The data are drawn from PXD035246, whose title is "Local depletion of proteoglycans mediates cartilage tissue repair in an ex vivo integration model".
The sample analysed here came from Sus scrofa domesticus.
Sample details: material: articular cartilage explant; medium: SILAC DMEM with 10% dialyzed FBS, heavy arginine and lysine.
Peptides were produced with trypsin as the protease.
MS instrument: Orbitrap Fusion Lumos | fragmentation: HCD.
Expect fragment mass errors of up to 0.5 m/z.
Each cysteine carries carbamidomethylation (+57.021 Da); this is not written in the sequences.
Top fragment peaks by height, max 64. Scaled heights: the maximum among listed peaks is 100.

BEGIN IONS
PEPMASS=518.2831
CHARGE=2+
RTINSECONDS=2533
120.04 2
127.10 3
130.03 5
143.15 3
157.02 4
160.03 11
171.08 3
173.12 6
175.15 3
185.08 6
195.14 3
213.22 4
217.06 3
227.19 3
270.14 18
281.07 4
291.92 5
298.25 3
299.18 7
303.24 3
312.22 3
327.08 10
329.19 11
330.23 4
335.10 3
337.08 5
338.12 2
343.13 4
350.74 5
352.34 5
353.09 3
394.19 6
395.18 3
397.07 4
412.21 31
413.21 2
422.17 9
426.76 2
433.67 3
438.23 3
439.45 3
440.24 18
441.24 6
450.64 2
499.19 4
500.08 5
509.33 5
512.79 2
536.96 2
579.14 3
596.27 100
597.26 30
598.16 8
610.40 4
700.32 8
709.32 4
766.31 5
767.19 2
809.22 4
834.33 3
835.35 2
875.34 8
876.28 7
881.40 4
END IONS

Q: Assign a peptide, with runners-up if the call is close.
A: GPDGLPGLPGR
P(correct): 99%
Lower-ranked matches: none found

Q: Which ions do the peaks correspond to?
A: [(127.10, "a2"), (175.15, "y1"), (270.14, "b3"), (327.08, "b4"), (329.19, "y3"), (412.21, "a5"), (422.17, "b5-H2O"), (440.24, "b5"), (499.19, "y5"), (596.27, "y6"), (597.26, "y6 13C"), (709.32, "y7"), (881.40, "y9")]